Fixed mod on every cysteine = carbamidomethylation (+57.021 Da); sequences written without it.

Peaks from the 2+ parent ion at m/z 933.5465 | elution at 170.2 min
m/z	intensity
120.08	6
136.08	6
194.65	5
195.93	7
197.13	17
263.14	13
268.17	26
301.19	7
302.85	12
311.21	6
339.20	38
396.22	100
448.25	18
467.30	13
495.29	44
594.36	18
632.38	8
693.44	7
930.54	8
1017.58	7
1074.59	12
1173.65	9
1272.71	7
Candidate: (+26)-LGAAGVVVVGSGIQAIFGPK
Reliability: 0.90
Alternative assignments: none
Mods: an acetaldehyde adduct on the N-terminus
Theoretical neutral mass: 1865.0775 Da
Error: +0.5 ppm
Protein match: PTS system glucose-specific EIICB component (ptsG, B4F2E0)
Neutral mass: 1865.078 Da
Residues whose order the peaks leave open: L1-G2, G12-Q14, A15-I16, G18-K20
Identified fragments:
120.08	6	F immonium
136.08	6	unknown
194.65	5	unknown
195.93	7	unknown
197.13	17	b(2)
263.14	13	unknown
268.17	26	b(3)
301.19	7	y(3)
302.85	12	unknown
311.21	6	a(4)
339.20	38	b(4)
396.22	100	b(5)
448.25	18	y(4)
467.30	13	a(6)
495.29	44	b(6)
594.36	18	b(7)
632.38	8	y(6)
693.44	7	unknown
930.54	8	y(9)
1017.58	7	y(10)
1074.59	12	y(11)
1173.65	9	unknown
1272.71	7	unknown

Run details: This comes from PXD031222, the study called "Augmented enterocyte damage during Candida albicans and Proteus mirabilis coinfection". Species listed for the study: Candida albicans and Proteus mirabilis HI4320. Experimental condition: strain: HI4320; medium: KBM cell culture medium; treatment: none (unconditioned medium); time: 5 h. enzyme=trypsin. What were the spectra measured on? Q Exactive HF.